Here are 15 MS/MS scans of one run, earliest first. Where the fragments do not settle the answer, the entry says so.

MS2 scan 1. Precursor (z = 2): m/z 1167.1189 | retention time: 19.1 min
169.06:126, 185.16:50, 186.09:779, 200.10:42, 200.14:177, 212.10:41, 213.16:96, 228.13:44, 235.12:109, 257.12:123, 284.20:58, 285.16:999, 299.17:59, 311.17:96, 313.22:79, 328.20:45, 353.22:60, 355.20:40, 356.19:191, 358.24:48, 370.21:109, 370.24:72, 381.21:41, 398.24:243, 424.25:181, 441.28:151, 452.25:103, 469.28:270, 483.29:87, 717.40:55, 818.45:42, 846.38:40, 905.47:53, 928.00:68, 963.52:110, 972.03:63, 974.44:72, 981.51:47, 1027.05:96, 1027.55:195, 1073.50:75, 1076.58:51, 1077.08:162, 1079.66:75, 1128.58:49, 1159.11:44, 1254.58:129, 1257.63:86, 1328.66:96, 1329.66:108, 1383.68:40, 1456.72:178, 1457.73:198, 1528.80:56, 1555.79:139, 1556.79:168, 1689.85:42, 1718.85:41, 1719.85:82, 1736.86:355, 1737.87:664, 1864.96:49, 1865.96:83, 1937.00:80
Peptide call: GQVLAKPGSIKPHTYFEAQVY [0.90]
Intensity explained: 66%; Backbone bonds with an ion: 8 of 20; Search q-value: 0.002; From protein: Elongation factor Tu (tuf, A3DJ00); Neutral mass: 2332.223 Da; Specificity: one end was not made by the enzyme
Assigned peaks: b2-NH3 = 169.06, int VL-CO = 185.16, b2 = 186.09, int AQ = 200.10, int AK = 200.14, int VL = 213.16, int QV = 228.13, int PH = 235.12, int VLA = 284.20, b3 = 285.16, int AQV = 299.17, int LAK = 313.22, int PGSI = 355.20, int KPGS = 370.21, a4 = 370.24, b4-NH3 = 381.21, b4 = 398.24, a5 = 441.28, b5-NH3 = 452.25, b5 = 469.28, int PGSIK = 483.29, b19²⁺ = 1027.05, b19²⁺ M+1 = 1027.55, b20²⁺ = 1076.58, b11 = 1079.66, y10 = 1254.58, y15-H2O = 1718.85, y15-H2O M+1 = 1719.85, y15 = 1736.86, y15 M+1 = 1737.87, y16 = 1864.96, y16 M+1 = 1865.96

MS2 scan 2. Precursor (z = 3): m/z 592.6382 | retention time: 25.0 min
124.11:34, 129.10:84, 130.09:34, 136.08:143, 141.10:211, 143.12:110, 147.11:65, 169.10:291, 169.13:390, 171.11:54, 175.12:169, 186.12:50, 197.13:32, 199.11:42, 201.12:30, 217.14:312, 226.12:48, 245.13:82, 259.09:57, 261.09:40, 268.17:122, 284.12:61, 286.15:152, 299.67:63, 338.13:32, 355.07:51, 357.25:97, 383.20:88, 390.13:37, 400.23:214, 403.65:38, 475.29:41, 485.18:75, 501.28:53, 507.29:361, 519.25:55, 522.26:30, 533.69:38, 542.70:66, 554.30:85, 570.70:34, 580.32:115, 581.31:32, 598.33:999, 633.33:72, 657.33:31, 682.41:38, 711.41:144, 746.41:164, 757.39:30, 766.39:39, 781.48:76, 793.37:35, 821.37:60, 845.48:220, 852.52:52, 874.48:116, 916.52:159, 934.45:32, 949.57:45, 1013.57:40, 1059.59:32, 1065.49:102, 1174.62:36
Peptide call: LMEEVDK(cam)YIPTPQR [0.90]
Intensity explained: 47%; Backbone bonds with an ion: 9 of 13; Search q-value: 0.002; From protein: Elongation factor Tu (tuf, A3DJ00); Neutral mass: 1774.893 Da
Assigned peaks: Y immonium = 136.08, int PT-CO = 171.11, y1 = 175.12, int PT = 199.11, a2 = 217.14, int PQ = 226.12, b2 = 245.13, int EE = 259.09, int ME = 261.09, y2-NH3 = 286.15, y5²⁺ = 299.67, y3-NH3 = 383.20, int MEE = 390.13, y3 = 400.23, y4 = 501.28, y5-H2O = 580.32, y5 = 598.33, y6 = 711.41, y12-H2O²⁺ = 757.39, y12²⁺ = 766.39, y7 = 874.48, y8 = 1059.59, b8 = 1065.49, y9 = 1174.62

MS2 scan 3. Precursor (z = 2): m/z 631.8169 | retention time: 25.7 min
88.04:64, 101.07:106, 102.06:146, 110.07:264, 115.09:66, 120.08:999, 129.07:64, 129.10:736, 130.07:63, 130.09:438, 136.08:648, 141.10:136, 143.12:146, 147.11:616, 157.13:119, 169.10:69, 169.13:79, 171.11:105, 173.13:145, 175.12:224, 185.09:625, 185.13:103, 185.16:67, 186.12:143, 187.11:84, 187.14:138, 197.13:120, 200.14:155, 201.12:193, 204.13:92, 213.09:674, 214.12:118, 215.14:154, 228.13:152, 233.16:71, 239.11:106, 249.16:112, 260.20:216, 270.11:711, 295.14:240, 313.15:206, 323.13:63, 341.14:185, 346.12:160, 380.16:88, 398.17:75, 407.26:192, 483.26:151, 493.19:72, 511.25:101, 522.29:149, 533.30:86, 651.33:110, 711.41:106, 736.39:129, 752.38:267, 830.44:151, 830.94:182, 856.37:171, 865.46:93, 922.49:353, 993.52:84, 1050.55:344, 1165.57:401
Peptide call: PDGAGLTEDFIK [0.99]
Intensity explained: 69%; Backbone bonds with an ion: 11 of 11; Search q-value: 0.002; From protein: Pyrophosphate--fructose 6-phosphate 1-phosphotransferase (pfp, A3DCA6); Neutral mass: 1261.619 Da
Assigned peaks: D immonium = 88.04, int GA-CO = 101.07, E immonium = 102.06, F immonium = 120.08, int GA = 129.07, y1-H2O = 129.10, y1-NH3 = 130.09, int GL-CO = 143.12, y1 = 147.11, int GL = 171.11, a2 = 185.09, int LT-CO = 187.14, int LT-H2O = 197.13, b2 = 213.09, int LT = 215.14, y2 = 260.20, b3 = 270.11, a4 = 313.15, b4-H2O = 323.13, b4 = 341.14, int TED = 346.12, b5-H2O = 380.16, b5 = 398.17, y3 = 407.26, a6 = 483.26, int TEDF = 493.19, b6 = 511.25, y4 = 522.29, y5 = 651.33, y6 = 752.38, b9 = 856.37, y7 = 865.46, y8 = 922.49, y9 = 993.52, y10 = 1050.55, y11 = 1165.57

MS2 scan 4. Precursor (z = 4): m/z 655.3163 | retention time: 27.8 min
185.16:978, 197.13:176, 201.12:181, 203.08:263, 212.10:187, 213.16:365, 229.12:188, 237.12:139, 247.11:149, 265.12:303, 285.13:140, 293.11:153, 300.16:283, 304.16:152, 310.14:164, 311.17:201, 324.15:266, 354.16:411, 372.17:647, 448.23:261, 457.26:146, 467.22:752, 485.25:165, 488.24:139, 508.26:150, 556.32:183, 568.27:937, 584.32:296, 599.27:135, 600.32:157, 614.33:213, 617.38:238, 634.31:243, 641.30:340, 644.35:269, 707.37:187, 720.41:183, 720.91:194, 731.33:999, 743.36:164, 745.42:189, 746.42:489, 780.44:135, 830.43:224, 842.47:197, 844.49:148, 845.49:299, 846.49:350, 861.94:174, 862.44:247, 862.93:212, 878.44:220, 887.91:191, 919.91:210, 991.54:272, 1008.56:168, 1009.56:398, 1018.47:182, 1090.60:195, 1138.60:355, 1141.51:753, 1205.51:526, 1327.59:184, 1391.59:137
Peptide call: unassigned
Neutral mass: 2617.236 Da

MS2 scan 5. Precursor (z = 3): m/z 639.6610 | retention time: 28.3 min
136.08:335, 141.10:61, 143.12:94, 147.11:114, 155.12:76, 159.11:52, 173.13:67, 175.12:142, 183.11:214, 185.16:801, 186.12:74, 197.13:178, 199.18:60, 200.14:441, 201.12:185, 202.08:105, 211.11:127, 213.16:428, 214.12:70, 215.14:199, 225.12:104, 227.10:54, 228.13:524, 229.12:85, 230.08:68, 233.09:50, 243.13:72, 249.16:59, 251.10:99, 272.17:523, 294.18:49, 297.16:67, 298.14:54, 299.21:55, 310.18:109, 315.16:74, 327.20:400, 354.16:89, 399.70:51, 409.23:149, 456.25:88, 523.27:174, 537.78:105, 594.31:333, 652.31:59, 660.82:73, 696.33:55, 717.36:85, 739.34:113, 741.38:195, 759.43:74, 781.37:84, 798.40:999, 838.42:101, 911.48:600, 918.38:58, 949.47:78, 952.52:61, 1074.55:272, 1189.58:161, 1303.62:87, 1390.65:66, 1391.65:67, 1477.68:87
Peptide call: VLNLSSNN(deam)YLGFANHPR [0.85]; alternatively VINLSSNN(deam)YLGFANHPR [0.05]
Intensity explained: 77%; Backbone bonds with an ion: 15 of 16; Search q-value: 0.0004; Neutral mass: 1915.961 Da
Assigned peaks under the best match: Y immonium = 136.08, int LS-CO = 173.13, y1 = 175.12, int LS-H2O = 183.11, a2 = 185.16, int LN-CO = 200.14, int LS = 201.12, int SN = 202.08, b2 = 213.16, int LN = 228.13, int NN(deam) = 230.08, y2 = 272.17, int NLS-H2O = 297.16, a3 = 299.21, b3-NH3 = 310.18, int NLS = 315.16, b3 = 327.20, y7²⁺ = 399.70, y3 = 409.23, y8²⁺ = 456.25, y4 = 523.27, y9²⁺ = 537.78, y5 = 594.31, y11²⁺ = 652.31, y13²⁺ = 739.34, y6 = 741.38, y7-NH3 = 781.37, y7 = 798.40, y8 = 911.48, y9 = 1074.55, y10 = 1189.58, y11 = 1303.62, y12 = 1390.65, y12 M+1 = 1391.65, y13 = 1477.68

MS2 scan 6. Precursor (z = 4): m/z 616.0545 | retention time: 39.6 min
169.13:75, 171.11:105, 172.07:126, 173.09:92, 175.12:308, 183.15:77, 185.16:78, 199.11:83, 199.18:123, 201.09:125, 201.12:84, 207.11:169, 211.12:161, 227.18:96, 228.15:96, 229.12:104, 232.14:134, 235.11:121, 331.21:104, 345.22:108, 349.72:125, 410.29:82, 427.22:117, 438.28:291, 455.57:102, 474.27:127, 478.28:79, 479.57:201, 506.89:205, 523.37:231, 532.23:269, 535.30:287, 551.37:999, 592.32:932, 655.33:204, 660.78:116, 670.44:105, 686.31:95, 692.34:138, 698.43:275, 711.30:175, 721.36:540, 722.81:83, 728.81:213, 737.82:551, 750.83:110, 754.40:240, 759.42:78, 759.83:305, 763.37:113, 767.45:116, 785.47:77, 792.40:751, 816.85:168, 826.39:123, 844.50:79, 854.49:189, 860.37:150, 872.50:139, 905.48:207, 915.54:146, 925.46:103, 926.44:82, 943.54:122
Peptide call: ARPLLFSSAPTAADVYASMEAVR, carrying a potassium ion in place of a proton (+37.956 Da) at an undetermined site [0.90]
From protein: 8-amino-7-oxononanoate synthase (COPRO5265_1289, B5Y9Z4); Neutral mass: 2460.189 Da
Assigned peaks: y1 = 175.12, b2-NH3 = 211.12, b2 = 228.15, y3 = 345.22, b6²⁺ = 349.72, a4 = 410.29, b4 = 438.28, y4 = 474.27, a5 = 523.37, b5 = 551.37, y12²⁺ = 660.78, a6 = 670.44, y6 = 692.34, b6 = 698.43, y13²⁺ = 711.30, y14-H2O²⁺ = 750.83, y14²⁺ = 759.83, y7 = 763.37, b7-H2O = 767.45, b7 = 785.47, a8 = 844.50, b8-H2O = 854.49, b8 = 872.50, a9 = 915.54, y8 = 926.44, b9 = 943.54

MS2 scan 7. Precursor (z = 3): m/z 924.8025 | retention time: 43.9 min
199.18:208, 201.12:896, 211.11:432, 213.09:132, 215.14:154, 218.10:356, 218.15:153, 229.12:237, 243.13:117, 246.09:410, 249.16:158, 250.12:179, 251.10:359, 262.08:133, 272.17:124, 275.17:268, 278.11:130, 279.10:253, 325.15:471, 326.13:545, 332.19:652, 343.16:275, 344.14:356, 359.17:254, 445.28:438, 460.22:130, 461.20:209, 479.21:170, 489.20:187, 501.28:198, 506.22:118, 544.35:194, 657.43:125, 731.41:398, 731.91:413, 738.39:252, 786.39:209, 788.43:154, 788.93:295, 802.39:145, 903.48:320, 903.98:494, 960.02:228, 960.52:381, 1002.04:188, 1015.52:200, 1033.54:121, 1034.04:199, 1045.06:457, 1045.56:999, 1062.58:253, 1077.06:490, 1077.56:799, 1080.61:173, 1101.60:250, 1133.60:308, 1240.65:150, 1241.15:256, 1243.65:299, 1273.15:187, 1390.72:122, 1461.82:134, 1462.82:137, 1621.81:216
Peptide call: EVN(deam)YLSM(ox)LTENPQRPYYLVLGGAK [0.70]; alternatively EVNYLSM(ox)LTENPQRPYYLVLGGAK isolated at M+1 [0.10]
From protein: Phosphoglycerate kinase (pgk, B5Y8I0); Neutral mass: 2771.386 Da
Assigned peaks under the best match: a2 = 201.12, b2-H2O = 211.11, y2 = 218.15, b2 = 229.12, y3 = 275.17, b3-H2O = 326.13, y4 = 332.19, b3 = 344.14, y5 = 445.28, int N(deam)YLS = 479.21, b4-H2O = 489.20, y6 = 544.35, y7 = 657.43, y13²⁺ = 731.41, y13²⁺ M+1 = 731.91, y14²⁺ = 788.43, y16²⁺ = 903.48, y16²⁺ M+1 = 903.98, y17²⁺ = 960.02, y17²⁺ M+1 = 960.52, y18²⁺ = 1033.54, y18²⁺ M+1 = 1034.04, y19-CH4SO²⁺ = 1045.06, y19-CH4SO²⁺ M+1 = 1045.56, y19²⁺ = 1077.06, y19²⁺ M+1 = 1077.56, y10 = 1080.61, y20-CH4SO²⁺ = 1101.60, y20²⁺ = 1133.60, y13 = 1461.82, y13 M+1 = 1462.82

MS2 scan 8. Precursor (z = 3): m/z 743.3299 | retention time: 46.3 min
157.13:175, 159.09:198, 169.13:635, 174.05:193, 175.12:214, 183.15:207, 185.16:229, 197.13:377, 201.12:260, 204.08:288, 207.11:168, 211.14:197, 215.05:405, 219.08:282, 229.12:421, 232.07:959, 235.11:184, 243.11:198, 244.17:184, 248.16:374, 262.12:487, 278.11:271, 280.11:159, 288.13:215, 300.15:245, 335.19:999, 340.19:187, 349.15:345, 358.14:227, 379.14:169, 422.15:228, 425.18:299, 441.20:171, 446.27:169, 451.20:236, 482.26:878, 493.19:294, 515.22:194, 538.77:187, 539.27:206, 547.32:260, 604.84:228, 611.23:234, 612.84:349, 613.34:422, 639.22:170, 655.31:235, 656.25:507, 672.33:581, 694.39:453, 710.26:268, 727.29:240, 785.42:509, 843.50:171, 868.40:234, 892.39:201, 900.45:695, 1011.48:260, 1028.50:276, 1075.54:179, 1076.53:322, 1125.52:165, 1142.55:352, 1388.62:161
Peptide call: AC(cam)FNYALDMNQDLW(kyn)FSTK [0.90]
Intensity explained: 61%; Backbone bonds with an ion: 14 of 17; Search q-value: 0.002; From protein: Isocitrate dehydrogenase [NADP] (Cthe_0285, A3DC45); Neutral mass: 2226.968 Da
Assigned peaks: W immonium = 159.09, int LD-CO = 201.12, a2 = 204.08, int YA-CO = 207.11, int LD = 229.12, b2 = 232.07, int YA = 235.11, int NQ = 243.11, y2 = 248.16, int FN = 262.12, int NY = 278.11, int ALD = 300.15, y3 = 335.19, int NYA = 349.15, int NQD = 358.14, b3 = 379.14, int C(cam)FN = 422.15, int FNY = 425.18, y4 = 482.26, b4 = 493.19, b5-NH3 = 639.22, y5-NH3 = 655.31, b5 = 656.25, y5 = 672.33, b6-NH3 = 710.26, b6 = 727.29, y6 = 785.42, y14²⁺ = 868.40, y7 = 900.45, y8-NH3 = 1011.48, y8 = 1028.50, y9-NH3 = 1125.52, y9 = 1142.55, y11 = 1388.62

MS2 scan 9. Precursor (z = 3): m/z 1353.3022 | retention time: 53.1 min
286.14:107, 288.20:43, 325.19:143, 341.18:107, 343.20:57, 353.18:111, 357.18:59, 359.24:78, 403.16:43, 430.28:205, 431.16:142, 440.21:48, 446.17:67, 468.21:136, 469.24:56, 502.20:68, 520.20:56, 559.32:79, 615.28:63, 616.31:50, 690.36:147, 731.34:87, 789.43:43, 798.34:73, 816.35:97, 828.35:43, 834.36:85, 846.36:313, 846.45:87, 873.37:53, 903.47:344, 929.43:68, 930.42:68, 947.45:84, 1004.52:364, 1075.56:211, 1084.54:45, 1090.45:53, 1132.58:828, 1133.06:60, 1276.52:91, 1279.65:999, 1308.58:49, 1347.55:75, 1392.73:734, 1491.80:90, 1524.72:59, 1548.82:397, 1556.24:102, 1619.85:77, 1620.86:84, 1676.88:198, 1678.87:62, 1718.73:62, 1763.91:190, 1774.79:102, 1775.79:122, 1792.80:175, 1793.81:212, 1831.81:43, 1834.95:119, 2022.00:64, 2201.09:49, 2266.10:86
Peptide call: EAGIDFVNLPDEEFDDPMGEASGAGVIFGATGGVMEAALR isolated at M+3 [0.80]; alternatively EAGIDFVN(deam)LPDEEFDDPMGEASGAGVIFGATGGVMEAALR isolated at M+2 [0.10]
From protein: Fe only hydrogenase 1 (Cst_c09440, L7VMG5); Neutral mass: 4056.885 Da (M+3 peak)
Assigned peaks under the best match: int GID = 286.14, y2 = 288.20, int NLP = 325.19, b4-H2O = 353.18, int AGID = 357.18, y3 = 359.24, int MEAA = 403.16, y4 = 430.28, int NLPD = 440.21, b5-H2O = 468.21, y5 = 559.32, b6-H2O = 615.28, y6 = 690.36, y7 = 789.43, y8 = 846.45, y9 = 903.47, y10 = 1004.52, y11 = 1075.56, y12 = 1132.58, y13 = 1279.65, y14 = 1392.73, y15 = 1491.80, y16 = 1548.82, y17 = 1619.85, y17 M+1 = 1620.86, y18 = 1676.88, y19 = 1763.91, y20 = 1834.95

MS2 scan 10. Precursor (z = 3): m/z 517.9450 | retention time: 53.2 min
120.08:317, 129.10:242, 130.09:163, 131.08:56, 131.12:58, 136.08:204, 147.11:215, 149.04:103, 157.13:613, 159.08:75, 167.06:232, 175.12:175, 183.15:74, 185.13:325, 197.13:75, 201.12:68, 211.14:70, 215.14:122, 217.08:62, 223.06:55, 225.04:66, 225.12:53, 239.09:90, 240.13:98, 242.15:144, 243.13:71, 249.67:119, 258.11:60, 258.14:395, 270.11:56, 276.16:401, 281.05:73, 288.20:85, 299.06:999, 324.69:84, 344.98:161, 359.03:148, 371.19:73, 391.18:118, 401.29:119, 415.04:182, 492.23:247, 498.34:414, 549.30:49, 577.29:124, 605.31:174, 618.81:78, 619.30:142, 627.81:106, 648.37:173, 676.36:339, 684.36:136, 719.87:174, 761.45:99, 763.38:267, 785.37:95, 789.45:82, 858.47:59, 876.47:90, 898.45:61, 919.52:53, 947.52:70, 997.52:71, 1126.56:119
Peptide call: LAIQEVISALTDEK + a sodium ion in place of a proton (+21.982 Da) (site open) [0.90]
From protein: Acetate kinase (ackA, O52594); Neutral mass: 1550.813 Da
Assigned peaks: y1-H2O = 129.10, y1-NH3 = 130.09, int SA-CO = 131.08, y1 = 147.11, a2 = 157.13, int SA = 159.08, b2 = 185.13, int LT-H2O = 197.13, int IS = 201.12, int LT = 215.14, int TD = 217.08, int IQ = 242.15, y2-H2O = 258.14, y2 = 276.16, y3 = 391.18, y4 = 492.23, a5 = 549.30, b5 = 577.29, y5 = 605.31, y11-H2O²⁺ = 618.81, y11-NH3²⁺ = 619.30, y11²⁺ = 627.81, a6 = 648.37, b6 = 676.36, y12²⁺ = 684.36, y13²⁺ = 719.87, a7 = 761.45, y7 = 763.38, b7 = 789.45, b8-H2O = 858.47, b8 = 876.47, a9 = 919.52, b9 = 947.52, y10 = 1126.56

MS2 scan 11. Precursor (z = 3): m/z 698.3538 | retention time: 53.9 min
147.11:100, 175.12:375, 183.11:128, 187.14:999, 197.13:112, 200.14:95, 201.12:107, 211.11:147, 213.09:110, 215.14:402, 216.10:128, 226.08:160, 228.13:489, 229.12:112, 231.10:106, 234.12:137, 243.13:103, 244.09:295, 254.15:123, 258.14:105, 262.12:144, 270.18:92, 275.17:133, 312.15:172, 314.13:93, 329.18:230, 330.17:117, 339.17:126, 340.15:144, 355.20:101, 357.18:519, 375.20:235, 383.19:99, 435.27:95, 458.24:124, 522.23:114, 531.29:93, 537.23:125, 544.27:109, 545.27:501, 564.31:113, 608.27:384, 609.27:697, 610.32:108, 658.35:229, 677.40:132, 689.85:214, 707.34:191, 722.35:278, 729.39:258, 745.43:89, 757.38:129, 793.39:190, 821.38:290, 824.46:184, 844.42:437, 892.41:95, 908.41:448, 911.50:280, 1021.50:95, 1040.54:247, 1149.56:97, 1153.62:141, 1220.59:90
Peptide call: LNQ(deam)IGTLTETLDAISM(ox)AER [0.95]; alternatively LN(deam)QIGTLTETLDAISM(ox)AER [0.05]
Intensity explained: 47%; Backbone bonds with an ion: 10 of 18; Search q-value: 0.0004; From protein: Enolase (eno, F4LQU7); Neutral mass: 2092.040 Da
Assigned peaks under the best match: y1 = 175.12, a2 = 200.14, b2-NH3 = 211.11, b2 = 228.13, int TLD-H2O = 312.15, a3 = 329.18, int TLD = 330.17, b3-H2O = 339.17, b3-NH3 = 340.15, b3 = 357.18, y3 = 375.20, y4-CH4SO = 458.24, y4 = 522.23, y5-CH4SO = 545.27, y5 = 609.27, b6-H2O = 610.32, y6-CH4SO = 658.35, y6 = 722.35, y7-CH4SO = 729.39, y7 = 793.39, y8-CH4SO = 844.42, y8 = 908.41, y9 = 1021.50

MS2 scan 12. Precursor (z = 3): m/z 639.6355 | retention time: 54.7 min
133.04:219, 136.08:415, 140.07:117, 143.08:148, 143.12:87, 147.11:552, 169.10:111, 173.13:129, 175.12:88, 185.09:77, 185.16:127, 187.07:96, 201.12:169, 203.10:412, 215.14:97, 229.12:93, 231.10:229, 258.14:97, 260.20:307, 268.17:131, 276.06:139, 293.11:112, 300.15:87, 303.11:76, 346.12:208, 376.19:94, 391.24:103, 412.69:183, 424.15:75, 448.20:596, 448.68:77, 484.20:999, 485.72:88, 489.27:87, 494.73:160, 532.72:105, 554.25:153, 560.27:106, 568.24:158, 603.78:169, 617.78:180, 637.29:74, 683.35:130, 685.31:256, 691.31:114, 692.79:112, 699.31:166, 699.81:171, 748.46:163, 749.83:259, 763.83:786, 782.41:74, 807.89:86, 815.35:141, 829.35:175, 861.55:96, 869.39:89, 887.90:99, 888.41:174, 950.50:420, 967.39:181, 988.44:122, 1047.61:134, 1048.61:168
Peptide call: AAC(cam)DLLGLDPAVYEMLK with a potassium ion in place of a proton (+37.956 Da); the site is not settled [0.90]
From protein: Glutamate dehydrogenase (COPRO5265_0158, B5Y6Y1); Neutral mass: 1915.885 Da
Assigned peaks: C(cam) immonium = 133.04, Y immonium = 136.08, b2 = 143.08, y1 = 147.11, y2 = 260.20, int PAV = 268.17, b3 = 303.11, y3 = 391.24, int YEM = 424.15, int PAVYE = 560.27, y11²⁺ = 637.29, y5 = 683.35, int PAVYEM = 691.31, y6 = 782.41, y14²⁺ = 807.89, y15²⁺ = 887.90, y15²⁺ M+1 = 888.41, y8 = 950.50, b9 = 967.39

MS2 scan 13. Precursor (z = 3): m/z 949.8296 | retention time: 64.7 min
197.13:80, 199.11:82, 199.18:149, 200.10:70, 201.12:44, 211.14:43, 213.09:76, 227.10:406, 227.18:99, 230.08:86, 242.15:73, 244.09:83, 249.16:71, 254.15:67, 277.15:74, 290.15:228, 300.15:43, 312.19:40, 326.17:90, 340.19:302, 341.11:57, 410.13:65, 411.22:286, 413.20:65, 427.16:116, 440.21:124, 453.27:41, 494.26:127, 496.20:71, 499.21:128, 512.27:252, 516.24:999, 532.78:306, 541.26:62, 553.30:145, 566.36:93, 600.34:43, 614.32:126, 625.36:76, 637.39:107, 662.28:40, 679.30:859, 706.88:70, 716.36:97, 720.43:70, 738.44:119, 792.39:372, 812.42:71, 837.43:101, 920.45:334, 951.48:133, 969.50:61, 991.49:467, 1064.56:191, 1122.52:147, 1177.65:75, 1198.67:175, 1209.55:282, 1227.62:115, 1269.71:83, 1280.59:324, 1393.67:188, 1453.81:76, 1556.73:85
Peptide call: ILPEIATPVENLYLASMAQIYPEDR isolated at M+1 [0.99]
Intensity explained: 75%; Backbone bonds with an ion: 17 of 24; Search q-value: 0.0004; From protein: Amine oxidase (Cthe_2149, A3DHC3); Neutral mass: 2846.467 Da (M+1 peak)
Assigned peaks: int PV = 197.13, int TP = 199.11, a2 = 199.18, int AQ = 200.10, int LP = 211.14, int PE = 227.10, b2 = 227.18, int QI = 242.15, int EN = 244.09, int LY-CO = 249.16, int LY = 277.15, y2 = 290.15, int PVE = 326.17, int LPE = 340.19, int PEIA = 411.22, int PVEN = 440.21, b4 = 453.27, y4-NH3 = 499.21, int PEIAT = 512.27, y4 = 516.24, int PVENL = 553.30, b5 = 566.36, b6 = 637.39, y5-NH3 = 662.28, y5 = 679.30, int PVENLY = 716.36, b7-H2O = 720.43, b7 = 738.44, y6 = 792.39, y7 = 920.45, y8 = 991.49, y9 = 1122.52, b11 = 1177.65, y10 = 1209.55, y11 = 1280.59, y12 = 1393.67, y13 = 1556.73

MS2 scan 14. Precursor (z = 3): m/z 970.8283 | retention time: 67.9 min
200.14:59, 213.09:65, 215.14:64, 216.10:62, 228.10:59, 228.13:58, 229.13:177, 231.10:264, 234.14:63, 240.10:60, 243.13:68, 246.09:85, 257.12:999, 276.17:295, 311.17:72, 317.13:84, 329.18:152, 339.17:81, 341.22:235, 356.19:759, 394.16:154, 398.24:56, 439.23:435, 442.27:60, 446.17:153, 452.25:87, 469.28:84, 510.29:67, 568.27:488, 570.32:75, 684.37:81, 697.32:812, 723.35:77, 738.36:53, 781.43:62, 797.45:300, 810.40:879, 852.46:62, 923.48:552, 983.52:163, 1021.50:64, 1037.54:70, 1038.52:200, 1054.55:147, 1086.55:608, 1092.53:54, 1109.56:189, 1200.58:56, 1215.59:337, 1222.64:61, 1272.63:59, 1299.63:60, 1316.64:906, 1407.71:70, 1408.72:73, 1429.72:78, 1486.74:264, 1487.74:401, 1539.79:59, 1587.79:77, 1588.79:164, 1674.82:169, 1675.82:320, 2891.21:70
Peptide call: MNAEILAVGTELLM(ox)GQIANTNAQYISK isolated at M+1 [0.85]
Intensity explained: 9%; Backbone bonds with an ion: 9 of 26; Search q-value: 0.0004; From protein: Putative competence-damage inducible protein (cinA, A3DEA5); Neutral mass: 2909.463 Da (M+1 peak)
Assigned peaks: y2 = 234.14, b2 = 246.09, b3 = 317.13, b4 = 446.17, y4 = 510.29, y9-NH3 = 1021.50, y9 = 1038.52, y10-NH3 = 1092.53, y10 = 1109.56, y11 = 1222.64, y13 = 1407.71, y13 M+1 = 1408.72

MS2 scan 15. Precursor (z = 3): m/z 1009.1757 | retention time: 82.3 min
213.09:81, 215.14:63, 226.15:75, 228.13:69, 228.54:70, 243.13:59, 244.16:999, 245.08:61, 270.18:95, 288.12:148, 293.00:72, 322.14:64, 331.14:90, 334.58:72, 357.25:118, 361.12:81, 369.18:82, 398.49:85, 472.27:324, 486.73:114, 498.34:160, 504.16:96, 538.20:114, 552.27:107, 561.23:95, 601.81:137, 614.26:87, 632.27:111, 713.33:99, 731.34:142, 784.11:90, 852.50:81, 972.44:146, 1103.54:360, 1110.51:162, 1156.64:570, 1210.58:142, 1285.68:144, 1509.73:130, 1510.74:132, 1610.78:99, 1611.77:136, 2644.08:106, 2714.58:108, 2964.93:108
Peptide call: VAC(cam)ETAVTTGLVLVTGEITTNC(cam)YVDIPK isolated at M+1 [0.45]; alternatively VAC(cam)ETAVTTGLVLVTGEITTN(deam)C(cam)YVDIPK [0.15]
Neutral mass: 3024.505 Da (M+1 peak)
Assigned peaks under the best match: int IT = 215.14, y2-H2O = 226.15, int EI = 243.13, y2 = 244.16, int GLV = 270.18, int TGE = 288.12, b3 = 331.14, y3 = 357.25, int AC(cam)E = 361.12, y4 = 472.27, int C(cam)YVD = 538.20, b5 = 561.23, b6-H2O = 614.26, b6 = 632.27, b7-H2O = 713.33, b7 = 731.34, b10-H2O = 972.44, b11 = 1103.54, y10 = 1210.58, y13 = 1509.73, y13 M+1 = 1510.74, y14 = 1610.78

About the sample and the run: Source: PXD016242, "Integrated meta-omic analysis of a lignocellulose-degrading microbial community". The sample: organism: SEM1b microbial consortium (Ruminiclostridium thermocellum, Coprothermobacter proteolyticus, Methanothermobacter thermautotrophicus and others); material: cells from culture; medium: spruce cellulose medium; time: 13 h. Enzymatic digestion was performed using trypsin. Run on Q Exactive, fragmented with HCD.